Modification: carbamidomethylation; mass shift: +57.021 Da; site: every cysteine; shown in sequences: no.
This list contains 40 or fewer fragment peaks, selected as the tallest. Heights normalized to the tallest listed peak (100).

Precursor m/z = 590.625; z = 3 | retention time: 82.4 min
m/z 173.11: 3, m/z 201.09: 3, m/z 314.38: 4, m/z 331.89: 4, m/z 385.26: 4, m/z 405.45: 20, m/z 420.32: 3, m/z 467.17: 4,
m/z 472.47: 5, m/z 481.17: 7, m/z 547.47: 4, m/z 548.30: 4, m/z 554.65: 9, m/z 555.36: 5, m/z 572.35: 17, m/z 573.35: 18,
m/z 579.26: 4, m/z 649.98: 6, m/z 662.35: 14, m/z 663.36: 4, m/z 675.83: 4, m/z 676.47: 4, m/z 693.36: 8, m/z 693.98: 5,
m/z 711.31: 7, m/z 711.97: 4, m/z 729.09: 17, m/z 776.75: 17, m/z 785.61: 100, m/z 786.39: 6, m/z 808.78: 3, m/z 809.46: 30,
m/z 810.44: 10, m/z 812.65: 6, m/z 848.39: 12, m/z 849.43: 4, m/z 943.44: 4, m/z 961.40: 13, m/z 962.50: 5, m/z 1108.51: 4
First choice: SILASGFDGIFNQADSK
Conf.: fairly confident, 90%
Modified residues: none | Theoretical neutral mass: 1768.8632 Da | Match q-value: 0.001 | Protein: Putative outer membrane protein BBA03 (BB_A03, Q44849) | Residues: 143-159 | Protein's organism: Borreliella burgdorferi | Order taken from the database: S1-I2, G6-F7, D8-G9, D15-S16
Annotation: y4 420.32, y5 548.30, y6 662.35, y6²⁺ 331.89, y7 809.46, y7²⁺ 405.45, y12²⁺ 649.98, y13²⁺ 693.36, y14²⁺ 729.09, y15²⁺ 785.61, b2 201.09, b3 314.38, b4 385.26, b7 676.47, b9 848.39, b10 961.40, b11 1108.51, b11²⁺ 554.65, b13²⁺ 675.83, b14²⁺ 711.31, b16²⁺ 812.65, b10-H2O 943.44, a2 173.11, y15-H2O²⁺ or y15-NH3²⁺ 776.75, y6 iso1 663.36, y7 iso1 810.44, b9 iso1 849.43

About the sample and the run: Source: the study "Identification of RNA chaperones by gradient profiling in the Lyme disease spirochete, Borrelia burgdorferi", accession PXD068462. Sample origin: Borreliella burgdorferi. The protease used was trypsin. The instrument in this experiment was LTQ Orbitrap Velos; ions were fragmented by CID. The fragment scans are low resolution (about ±0.5 m/z).